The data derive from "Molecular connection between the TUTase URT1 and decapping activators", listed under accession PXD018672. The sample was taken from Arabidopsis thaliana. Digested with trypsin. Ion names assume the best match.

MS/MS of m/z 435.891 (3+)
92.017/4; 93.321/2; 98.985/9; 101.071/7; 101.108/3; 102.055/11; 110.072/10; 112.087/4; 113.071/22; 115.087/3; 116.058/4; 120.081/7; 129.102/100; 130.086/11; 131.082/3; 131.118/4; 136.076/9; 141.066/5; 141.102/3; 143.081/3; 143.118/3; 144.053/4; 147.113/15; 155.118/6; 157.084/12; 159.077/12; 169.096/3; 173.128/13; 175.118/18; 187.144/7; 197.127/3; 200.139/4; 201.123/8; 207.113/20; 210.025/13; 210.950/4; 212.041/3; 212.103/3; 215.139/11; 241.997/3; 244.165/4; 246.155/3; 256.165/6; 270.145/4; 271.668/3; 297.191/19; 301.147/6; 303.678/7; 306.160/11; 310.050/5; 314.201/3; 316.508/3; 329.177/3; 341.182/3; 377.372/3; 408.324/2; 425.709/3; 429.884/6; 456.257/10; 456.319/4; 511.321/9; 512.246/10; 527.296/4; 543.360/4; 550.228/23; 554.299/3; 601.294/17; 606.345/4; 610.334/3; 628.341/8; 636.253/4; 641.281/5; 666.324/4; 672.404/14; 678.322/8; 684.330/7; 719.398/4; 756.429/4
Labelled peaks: 550.228 (y4), 175.118 (y1), 102.055 (imm(E)), 306.160 (y2), 456.257 (b4), 628.341 (b6), 678.322 (y5), 429.884 (precursor-H2O+++), 527.296 (b5), 112.087 (imm(R-NH3)), 756.429 (b7), 425.709 (y7++), 101.108 (imm(K)), 610.334 (b6-H2O)
Likeliest peptide: ALRDATKDEMR
Confidence: confident, 99%
Other contenders: none close
Modified residues: none | Molecular formula: C52H92N18O19S | Intensity explained: 18% | Cleavages seen: 6 of 10 | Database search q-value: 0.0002 | Observed mass: 1304.651 Da